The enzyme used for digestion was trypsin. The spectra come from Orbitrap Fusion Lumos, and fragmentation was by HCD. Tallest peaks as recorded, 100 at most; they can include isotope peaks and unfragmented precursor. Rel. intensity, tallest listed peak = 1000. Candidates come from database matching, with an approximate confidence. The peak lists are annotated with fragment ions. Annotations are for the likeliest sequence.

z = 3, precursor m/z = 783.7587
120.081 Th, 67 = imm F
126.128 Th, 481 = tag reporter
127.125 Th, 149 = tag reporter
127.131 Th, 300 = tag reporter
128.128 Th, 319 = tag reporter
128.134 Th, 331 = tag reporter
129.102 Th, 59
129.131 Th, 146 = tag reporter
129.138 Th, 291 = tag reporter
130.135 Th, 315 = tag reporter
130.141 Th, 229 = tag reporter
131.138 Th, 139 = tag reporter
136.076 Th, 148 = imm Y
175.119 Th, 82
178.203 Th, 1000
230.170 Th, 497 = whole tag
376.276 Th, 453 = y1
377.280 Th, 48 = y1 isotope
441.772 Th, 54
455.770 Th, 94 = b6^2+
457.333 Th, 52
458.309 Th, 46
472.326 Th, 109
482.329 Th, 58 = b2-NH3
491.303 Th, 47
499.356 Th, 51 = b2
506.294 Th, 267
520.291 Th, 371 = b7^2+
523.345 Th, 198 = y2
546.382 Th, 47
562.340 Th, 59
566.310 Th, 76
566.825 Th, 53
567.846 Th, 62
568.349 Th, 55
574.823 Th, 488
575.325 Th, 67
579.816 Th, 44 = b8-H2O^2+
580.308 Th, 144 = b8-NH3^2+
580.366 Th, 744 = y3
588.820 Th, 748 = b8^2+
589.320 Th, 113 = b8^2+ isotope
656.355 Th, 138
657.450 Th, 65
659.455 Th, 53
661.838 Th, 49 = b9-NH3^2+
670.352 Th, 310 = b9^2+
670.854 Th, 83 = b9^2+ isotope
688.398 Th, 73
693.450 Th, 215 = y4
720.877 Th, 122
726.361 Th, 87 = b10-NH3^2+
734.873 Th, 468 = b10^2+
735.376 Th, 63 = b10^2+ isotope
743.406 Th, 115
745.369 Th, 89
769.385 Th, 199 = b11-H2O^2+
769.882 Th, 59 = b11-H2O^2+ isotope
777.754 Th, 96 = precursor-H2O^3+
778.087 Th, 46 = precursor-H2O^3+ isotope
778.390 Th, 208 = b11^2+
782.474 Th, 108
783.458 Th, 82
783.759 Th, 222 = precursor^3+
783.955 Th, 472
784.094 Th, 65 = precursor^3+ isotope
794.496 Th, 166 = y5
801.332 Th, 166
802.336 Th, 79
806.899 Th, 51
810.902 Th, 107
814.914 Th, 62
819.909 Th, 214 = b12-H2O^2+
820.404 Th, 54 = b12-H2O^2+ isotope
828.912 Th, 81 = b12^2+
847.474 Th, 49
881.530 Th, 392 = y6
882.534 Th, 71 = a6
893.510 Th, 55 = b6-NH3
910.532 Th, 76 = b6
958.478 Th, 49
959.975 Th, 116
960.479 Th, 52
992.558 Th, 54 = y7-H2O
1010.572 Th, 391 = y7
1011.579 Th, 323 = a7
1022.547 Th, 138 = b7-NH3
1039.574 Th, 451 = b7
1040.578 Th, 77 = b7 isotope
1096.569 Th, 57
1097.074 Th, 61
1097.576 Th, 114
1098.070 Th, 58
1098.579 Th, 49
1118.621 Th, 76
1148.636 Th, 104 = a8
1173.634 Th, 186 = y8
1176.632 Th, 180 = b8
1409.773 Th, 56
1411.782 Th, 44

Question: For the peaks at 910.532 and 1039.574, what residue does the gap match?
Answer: A difference of 129.042 is observed; it matches glutamate (E), residue mass 129.043.

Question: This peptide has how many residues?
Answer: It contains 16 residues.

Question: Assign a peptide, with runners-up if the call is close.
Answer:
  (tmt)-IRPGEQEHYESTIGFK(tmt) (confidence 99%)

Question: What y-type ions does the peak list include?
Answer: y1, y2, y3, y4, y5, y6, y7 and y8.